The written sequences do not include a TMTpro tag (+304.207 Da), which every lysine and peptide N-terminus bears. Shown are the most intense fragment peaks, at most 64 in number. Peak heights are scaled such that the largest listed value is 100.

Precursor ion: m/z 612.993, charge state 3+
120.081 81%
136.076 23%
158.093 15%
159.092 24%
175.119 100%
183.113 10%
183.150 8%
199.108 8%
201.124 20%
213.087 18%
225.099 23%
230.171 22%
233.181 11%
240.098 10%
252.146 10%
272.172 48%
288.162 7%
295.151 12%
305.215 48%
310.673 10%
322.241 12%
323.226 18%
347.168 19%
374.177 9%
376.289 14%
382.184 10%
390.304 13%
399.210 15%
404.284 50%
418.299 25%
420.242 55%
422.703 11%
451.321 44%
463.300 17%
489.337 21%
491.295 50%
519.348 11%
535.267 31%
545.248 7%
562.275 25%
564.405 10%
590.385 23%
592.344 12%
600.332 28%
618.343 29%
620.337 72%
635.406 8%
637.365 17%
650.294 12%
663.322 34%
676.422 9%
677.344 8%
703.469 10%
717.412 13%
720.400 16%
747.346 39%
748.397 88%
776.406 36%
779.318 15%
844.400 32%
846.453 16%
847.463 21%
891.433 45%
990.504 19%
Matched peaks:
m/z 136.076: Y immonium
m/z 158.093: y1-NH3
m/z 159.092: W immonium
m/z 175.119: y1
m/z 225.099: int. SH
m/z 295.151: y2-NH3
m/z 305.215: intact tag
m/z 382.184: y3-NH3
m/z 399.210: y3
m/z 463.300: a1
m/z 491.295: b1
m/z 545.248: y4-NH3
m/z 562.275: y4
m/z 592.344: a2
m/z 620.337: b2
m/z 663.322: y5
m/z 720.400: a3
m/z 748.397: b3
m/z 776.406: y6
m/z 847.463: b4
m/z 891.433: y7
m/z 990.504: y8
Top hit: WEQVVDLTYSHR (very strong, 99%)
Elemental formula: C77[13C]7H126N20[15N]2O24
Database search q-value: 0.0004
Species: Rattus norvegicus
Measured neutral mass: 1835.957 Da
Order not shown by the fragments: S10-H11

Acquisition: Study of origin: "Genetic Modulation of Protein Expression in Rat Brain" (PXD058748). Taxon: Rattus norvegicus. Sample details: material: whole brain. Digest: trypsin. Spectra were recorded on Orbitrap Fusion using HCD fragmentation.